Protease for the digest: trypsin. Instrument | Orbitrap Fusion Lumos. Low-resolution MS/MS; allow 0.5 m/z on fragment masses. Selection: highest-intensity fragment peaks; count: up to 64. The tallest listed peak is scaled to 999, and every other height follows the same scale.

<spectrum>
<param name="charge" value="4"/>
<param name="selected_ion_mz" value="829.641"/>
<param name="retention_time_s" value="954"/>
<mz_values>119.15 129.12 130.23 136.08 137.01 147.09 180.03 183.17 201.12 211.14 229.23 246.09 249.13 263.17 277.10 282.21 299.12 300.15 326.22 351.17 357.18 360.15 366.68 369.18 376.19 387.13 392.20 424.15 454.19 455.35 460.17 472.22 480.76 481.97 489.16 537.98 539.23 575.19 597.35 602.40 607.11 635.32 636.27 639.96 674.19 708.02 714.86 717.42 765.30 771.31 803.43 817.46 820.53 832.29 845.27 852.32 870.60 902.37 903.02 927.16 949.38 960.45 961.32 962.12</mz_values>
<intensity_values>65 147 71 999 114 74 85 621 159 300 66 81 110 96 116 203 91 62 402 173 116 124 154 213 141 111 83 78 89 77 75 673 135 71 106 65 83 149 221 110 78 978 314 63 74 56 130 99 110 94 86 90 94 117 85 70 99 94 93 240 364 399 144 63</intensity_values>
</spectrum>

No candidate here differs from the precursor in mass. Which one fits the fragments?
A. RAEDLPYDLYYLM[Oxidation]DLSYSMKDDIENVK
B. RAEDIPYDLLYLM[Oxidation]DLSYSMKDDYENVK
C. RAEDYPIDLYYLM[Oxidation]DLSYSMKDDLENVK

Option: C; peptide: RAEDYPIDLYYLM[Oxidation]DLSYSMKDDLENVK. b and y ions matched in the spectrum: 16 for A, 11 for B and 18 for C.

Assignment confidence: 0.90
Competing matches: RAEDYPIDLYYLMDLSYSM[Oxidation]KDDLENVK (0.05)
Fragment assignments for the leading candidate:
a1 or y1-H2O	129.12
imm Y	136.08
y1	147.09
b2-NH3	211.14
y2-NH3	229.23
y2	246.09
b3	357.18
y3	360.15
b6 2+	366.68
b4-H2O	454.19
b4	472.22
b8 2+ or y8 2+	480.76
y4	489.16
y5	602.40
b5	635.32
b5 isotope	636.27
y16 3+	639.96
y12 2+	714.86
y6	717.42
y13 2+	771.31
a7	817.46
y7	832.29
b7	845.27
y15 2+	902.37
y8 or b8	960.45